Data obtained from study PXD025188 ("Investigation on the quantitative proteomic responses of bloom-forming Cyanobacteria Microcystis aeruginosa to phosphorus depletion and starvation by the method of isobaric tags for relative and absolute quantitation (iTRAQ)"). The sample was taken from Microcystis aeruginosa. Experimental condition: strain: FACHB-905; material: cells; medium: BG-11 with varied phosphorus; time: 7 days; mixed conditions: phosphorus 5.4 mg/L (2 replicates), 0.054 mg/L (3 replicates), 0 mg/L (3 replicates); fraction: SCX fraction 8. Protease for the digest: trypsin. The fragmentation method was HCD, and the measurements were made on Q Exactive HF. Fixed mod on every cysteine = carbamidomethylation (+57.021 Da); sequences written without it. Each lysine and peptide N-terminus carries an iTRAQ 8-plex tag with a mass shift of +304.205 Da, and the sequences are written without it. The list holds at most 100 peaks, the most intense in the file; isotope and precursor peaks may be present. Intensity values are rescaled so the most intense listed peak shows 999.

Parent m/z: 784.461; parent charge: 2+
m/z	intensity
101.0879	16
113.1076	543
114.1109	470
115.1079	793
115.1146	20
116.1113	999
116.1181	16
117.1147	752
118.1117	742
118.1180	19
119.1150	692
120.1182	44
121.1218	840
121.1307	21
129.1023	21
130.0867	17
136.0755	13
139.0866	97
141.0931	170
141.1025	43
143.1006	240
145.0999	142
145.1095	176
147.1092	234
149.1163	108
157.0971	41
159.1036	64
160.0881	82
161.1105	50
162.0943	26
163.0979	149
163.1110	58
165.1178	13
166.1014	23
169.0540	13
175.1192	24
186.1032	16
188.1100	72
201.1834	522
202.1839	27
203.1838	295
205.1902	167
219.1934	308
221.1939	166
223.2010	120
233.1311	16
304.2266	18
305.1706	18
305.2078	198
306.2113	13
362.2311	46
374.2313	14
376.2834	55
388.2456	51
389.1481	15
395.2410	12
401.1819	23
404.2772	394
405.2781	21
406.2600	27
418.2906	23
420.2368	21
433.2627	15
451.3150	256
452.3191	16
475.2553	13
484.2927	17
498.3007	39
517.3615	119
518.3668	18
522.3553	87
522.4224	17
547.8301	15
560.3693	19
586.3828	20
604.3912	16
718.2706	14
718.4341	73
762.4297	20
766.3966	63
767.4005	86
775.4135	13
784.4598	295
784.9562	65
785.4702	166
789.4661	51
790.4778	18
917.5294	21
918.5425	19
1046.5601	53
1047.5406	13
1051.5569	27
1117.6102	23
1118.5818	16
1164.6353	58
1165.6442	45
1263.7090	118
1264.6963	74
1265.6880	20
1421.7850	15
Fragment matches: 116.1113 reporter; 121.1218 reporter; 115.1079 reporter; 117.1147 reporter; 118.1117 reporter; 119.1150 reporter; 113.1076 reporter; 114.1109 reporter; 404.2772 b_1; 784.4598 prec++; 451.3150 y_1; 305.2078 cleaved tag; 517.3615 b_2; 522.3553 y_2; 718.4341 b_4; 784.9562 prec++ isotope; 1164.6353 y_8; 376.2834 a_1; 1046.5601 b_7; 789.4661 b_5; 1165.6442 y_8 isotope; 120.1182 reporter; 1051.5569 y_7; 1117.6102 b_8; 917.5294 b_6; 405.2781 b_1 isotope; 115.1146 reporter; 586.3828 b_3-H2O; 762.4297 y_4-NH3; 118.1180 reporter; 518.3668 b_2 isotope; 116.1181 reporter; 604.3912 b_3; 452.3191 y_1 isotope; 306.2113 cleaved tag isotope
Proposed peptides:
1. VLSNAQEAK, near certain, 99%
Modifications: only the fixed ones
Chemical formula: C54[13C]14H118N18[15N]2O21
Calculated monoisotopic mass: 1566.9191 Da
Intensity explained: 63%
Cleavages seen: 8 of 8
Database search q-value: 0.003
Protein: Glutamine--fructose-6-phosphate aminotransferase [isomerizing] (glmS, B0JIM9)
Position in protein: 554-562
Organism: Microcystis aeruginosa
Neutral mass: 1566.907 Da
Stretches of unproven order: none